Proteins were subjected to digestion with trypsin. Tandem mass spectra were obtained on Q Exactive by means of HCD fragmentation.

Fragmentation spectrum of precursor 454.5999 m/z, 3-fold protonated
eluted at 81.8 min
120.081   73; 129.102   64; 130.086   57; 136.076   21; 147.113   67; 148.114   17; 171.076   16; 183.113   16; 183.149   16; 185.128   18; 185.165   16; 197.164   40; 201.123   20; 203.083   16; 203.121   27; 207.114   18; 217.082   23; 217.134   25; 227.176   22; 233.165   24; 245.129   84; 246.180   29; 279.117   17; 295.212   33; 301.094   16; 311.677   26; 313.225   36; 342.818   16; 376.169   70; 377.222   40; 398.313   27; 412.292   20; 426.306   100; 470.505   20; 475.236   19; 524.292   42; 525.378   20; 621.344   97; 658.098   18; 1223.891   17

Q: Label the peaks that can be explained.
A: {"147.113": "y1 +K", "246.180": "y2 +V", "377.222": "y3 +M", "524.292": "y4 +F", "621.344": "y5 +P", "313.225": "b3 +KAL", "426.306": "b4 +I", "525.378": "b5 +V", "129.102": "y1-H2O", "130.086": "y1-NH3", "183.113": "b2-NH3", "295.212": "b3-H2O", "398.313": "a4", "185.128": "AL internal", "201.123": "VT internal", "217.082": "TD internal", "217.134": "PF-CO internal", "227.176": "LI internal", "245.129": "PF internal", "279.117": "FM internal", "376.169": "PFM internal", "475.236": "PFMV internal", "120.081": "F immonium"}

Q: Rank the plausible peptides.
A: KALIVTDPFMVK, probability 99%

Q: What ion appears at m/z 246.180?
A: m/z 246.180 is assigned as y2, that is, the last 2 residues (VK), charge 1+.

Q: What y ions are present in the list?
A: y1, y2, y3, y4 and y5.

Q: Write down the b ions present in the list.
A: b3, b4 and b5.